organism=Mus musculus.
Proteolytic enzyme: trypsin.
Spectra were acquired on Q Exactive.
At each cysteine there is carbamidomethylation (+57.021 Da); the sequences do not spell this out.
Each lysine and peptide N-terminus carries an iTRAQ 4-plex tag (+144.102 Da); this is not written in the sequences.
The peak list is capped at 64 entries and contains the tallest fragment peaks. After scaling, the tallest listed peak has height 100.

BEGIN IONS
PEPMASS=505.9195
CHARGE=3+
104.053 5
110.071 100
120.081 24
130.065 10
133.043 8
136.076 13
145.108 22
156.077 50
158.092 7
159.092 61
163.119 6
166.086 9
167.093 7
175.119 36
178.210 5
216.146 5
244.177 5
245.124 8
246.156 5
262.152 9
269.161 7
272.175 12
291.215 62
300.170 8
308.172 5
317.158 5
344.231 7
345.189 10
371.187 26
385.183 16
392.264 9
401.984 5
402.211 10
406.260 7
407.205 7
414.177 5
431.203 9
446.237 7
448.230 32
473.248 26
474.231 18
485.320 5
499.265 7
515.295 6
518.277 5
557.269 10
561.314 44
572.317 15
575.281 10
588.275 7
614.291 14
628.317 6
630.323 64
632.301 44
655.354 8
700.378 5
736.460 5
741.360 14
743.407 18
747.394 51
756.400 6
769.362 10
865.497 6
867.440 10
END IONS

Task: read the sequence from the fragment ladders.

The precursor's neutral mass is 1514.737 Da, given m/z 505.9195 and charge 3+.

The y series is read from the C-terminus and starts from water plus a proton (19.018):
y1 175.119: +156.101 = R
y2 262.152: +87.033 = S
y3 448.230: +186.078 = W
y4 561.314: +113.084 = L/I
y5 747.394: +186.080 = W
The last y ion falls 768.35 short of MH+, which corresponds to residues not identified by this step

In the b series, reading runs from the N-terminus and begins at a proton (1.007):
b1 216.146: +215.139 = A with the terminal +144.10
b2 345.189: +129.043 = E
b3 474.231: +129.042 = E
b4 575.281: +101.050 = T
b5 632.301: +57.020 = G
b6 769.362: +137.061 = H

Record: peptide AEETGHWLWSR, matched; mass 1514.739 Da, calculated. The mass differences alone cannot distinguish L from I.

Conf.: 0.99
Peak annotations:
| m/z | ion |
|---|---|
| 110.071 | imm H |
| 159.092 | imm W |
| 747.394 | y5 |
| 561.314 | y4 |
| 632.301 | b5 |
| 175.119 | y1 |
| 448.230 | y3 |
| 145.108 | intact tag |
| 474.231 | b3 |
| 385.183 | b6 2+ |
| 614.291 | b5-H2O |
| 741.360 | a6 |
| 272.175 | internal WL-CO |
| 769.362 | b6 |
| 345.189 | b2 |
| 575.281 | b4 |
| 557.269 | b4-H2O |
| 431.203 | y3-NH3 |
| 262.152 | y2 |
| 300.170 | internal WL |
| 245.124 | y2-NH3 |
| 158.092 | y1-NH3 |
| 446.237 | a3 |
| 216.146 | b1 |